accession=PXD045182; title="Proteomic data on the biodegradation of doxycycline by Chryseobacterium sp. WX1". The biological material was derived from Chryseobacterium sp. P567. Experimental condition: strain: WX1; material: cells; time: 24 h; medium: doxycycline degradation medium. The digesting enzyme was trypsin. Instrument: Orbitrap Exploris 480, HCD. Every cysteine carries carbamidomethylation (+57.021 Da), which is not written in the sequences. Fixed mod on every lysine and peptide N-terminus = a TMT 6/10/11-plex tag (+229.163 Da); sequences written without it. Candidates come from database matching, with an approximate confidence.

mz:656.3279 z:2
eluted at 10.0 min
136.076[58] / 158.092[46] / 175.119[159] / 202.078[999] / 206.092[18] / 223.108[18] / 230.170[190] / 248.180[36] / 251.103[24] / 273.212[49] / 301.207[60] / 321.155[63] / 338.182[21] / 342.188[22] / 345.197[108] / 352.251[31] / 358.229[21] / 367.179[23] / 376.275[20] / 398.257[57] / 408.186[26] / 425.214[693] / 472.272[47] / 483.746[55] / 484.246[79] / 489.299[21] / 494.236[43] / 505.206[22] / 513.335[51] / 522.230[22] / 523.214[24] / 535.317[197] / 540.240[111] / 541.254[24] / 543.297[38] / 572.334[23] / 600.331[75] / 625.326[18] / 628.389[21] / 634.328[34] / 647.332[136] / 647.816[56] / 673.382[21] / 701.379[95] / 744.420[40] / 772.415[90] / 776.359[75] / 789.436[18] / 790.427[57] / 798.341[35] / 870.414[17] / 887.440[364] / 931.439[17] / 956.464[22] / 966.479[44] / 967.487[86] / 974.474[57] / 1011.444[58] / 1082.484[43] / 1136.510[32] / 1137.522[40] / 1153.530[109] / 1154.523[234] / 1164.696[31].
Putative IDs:
- AGNQTAN[Deamidated]SYR - 99%
Mods: deamidation on N7
Intensity explained: 47%
Peak assignments: [(425.214, "y3"), (887.440, "b7"), (230.170, "cleaved tag"), (175.119, "y1"), (540.240, "y4"), (701.379, "b5"), (772.415, "b6"), (600.331, "b4"), (321.155, "y2-NH3"), (301.207, "b1"), (1011.444, "y9"), (136.076, "immonium Y"), (974.474, "b8"), (647.816, "prec-NH3^2+"), (273.212, "a1"), (472.272, "b3"), (158.092, "y1-NH3"), (744.420, "a6"), (408.186, "y3-NH3"), (523.214, "y4-NH3"), (251.103, "int(SY)"), (572.334, "a4"), (522.230, "y4-H2O"), (956.464, "b8-H2O"), (673.382, "a5"), (338.182, "y2"), (358.229, "b2"), (223.108, "int(SY-CO)"), (870.414, "b7-NH3")]